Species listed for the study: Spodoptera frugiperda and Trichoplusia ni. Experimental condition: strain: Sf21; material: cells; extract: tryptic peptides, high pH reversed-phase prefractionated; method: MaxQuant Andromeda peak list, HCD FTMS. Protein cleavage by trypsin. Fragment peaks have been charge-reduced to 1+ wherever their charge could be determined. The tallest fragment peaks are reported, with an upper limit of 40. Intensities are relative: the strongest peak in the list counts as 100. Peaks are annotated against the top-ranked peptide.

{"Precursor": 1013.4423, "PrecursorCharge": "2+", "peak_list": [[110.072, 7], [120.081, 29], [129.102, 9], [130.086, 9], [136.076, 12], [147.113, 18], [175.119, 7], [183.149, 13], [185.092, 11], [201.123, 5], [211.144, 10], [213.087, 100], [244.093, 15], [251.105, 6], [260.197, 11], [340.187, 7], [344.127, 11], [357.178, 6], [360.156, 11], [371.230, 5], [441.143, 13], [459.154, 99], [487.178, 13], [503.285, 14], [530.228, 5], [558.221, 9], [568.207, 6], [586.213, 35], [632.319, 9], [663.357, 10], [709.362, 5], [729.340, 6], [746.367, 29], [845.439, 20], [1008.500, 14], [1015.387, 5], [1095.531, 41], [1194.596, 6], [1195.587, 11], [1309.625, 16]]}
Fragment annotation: 147.113 y1 +K; 260.197 y2 +I; 503.285 y4 +NE; 632.319 y5 +E; 746.367 y6 +N; 845.439 y7 +V; 1008.500 y8 +Y; 1095.531 y9 +S; 1194.596 y10 +V; 1309.625 y11 +D; 586.213 b5; 129.102 y1-H2O; 130.086 y1-NH3; 371.230 y3-H2O; 729.340 y6-NH3; 568.207 b5-H2O; 558.221 a5; 185.092 internal PD-CO; 213.087 internal PD; 244.093 internal NE; 344.127 internal PDM; 357.178 internal NEI; 360.156 internal DFP; 459.154 internal PDMD; 487.178 internal NENE; 120.081 immonium F; 136.076 immonium Y
Possible sequences:
#1 [-17.0265]-QDFPDMDVSYVNENEIK (firm)
Modified residues: cyclisation to pyroglutamate on the N-terminus
Elemental formula: C88H128N20O33S
Mass error: +1.3 ppm
Share of listed intensity explained: 84%
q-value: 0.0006
Source protein: Protein PBDC1 (LOC118276168, A0A2H1WUN4)
Location: 59-75
Protein's organism: Spodoptera frugiperda
Precursor neutral mass: 2024.870 Da
Order not shown by the fragments: Q1-D5, N14-E15